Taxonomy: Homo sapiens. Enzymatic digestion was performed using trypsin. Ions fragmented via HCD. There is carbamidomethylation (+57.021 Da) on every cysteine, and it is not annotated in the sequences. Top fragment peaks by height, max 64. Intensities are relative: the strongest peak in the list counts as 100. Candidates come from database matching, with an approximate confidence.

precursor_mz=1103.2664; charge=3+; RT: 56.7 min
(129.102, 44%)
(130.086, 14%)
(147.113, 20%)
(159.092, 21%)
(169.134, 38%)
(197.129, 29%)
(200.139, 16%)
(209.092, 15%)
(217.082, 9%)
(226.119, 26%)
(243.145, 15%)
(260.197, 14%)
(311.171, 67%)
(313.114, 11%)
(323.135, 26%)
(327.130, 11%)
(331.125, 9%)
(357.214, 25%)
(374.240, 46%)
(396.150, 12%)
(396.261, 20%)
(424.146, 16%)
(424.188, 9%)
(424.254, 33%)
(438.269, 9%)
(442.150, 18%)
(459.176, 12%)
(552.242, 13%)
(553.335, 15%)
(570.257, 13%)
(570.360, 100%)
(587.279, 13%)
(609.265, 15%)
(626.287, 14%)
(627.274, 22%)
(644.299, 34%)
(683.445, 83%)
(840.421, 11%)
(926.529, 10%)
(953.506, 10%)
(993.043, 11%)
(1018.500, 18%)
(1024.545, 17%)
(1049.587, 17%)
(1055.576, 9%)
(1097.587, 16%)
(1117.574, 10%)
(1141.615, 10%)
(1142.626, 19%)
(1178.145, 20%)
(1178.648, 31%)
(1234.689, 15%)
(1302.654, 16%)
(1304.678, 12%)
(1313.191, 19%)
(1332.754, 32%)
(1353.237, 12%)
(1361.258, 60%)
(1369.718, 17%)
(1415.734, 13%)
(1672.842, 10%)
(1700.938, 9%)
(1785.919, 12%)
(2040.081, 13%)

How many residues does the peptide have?
31 residues.

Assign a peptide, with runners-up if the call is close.
GATDNKGPVLAWINAVSAFRALEQDLPVNIK (confidence 99%)

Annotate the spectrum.
129.102 = y1-H2O, 130.086 = y1-NH3, 147.113 = y1, 159.092 = immonium W, 169.134 = internal PV-CO, 197.129 = internal PV, 217.082 = internal TD, 243.145 = internal NK, 260.197 = y2, 311.171 = internal PVN, 313.114 = internal TDN-H2O, 327.130 = b4-H2O, 331.125 = internal TDN, 357.214 = y3-NH3, 374.240 = y3, 424.254 = internal LPVN, 553.335 = y5-NH3, 570.257 = b6-NH3, 570.360 = y5, 587.279 = b6, 626.287 = b7-H2O, 627.274 = b7-NH3, 644.299 = b7, 683.445 = y6, 840.421 = b9, 926.529 = y8, 953.506 = b10, 993.043 = y18 2+, 1024.545 = b11, 1049.587 = y19 2+, 1055.576 = y9, 1097.587 = prec-NH3 3+, 1142.626 = y20 2+, 1178.145 = y21 2+, 1178.648 = y21 2+ isotope, 1234.689 = y22 2+, 1332.754 = y24 2+, 1361.258 = y25 2+, 1369.718 = b26 2+, 1700.938 = y15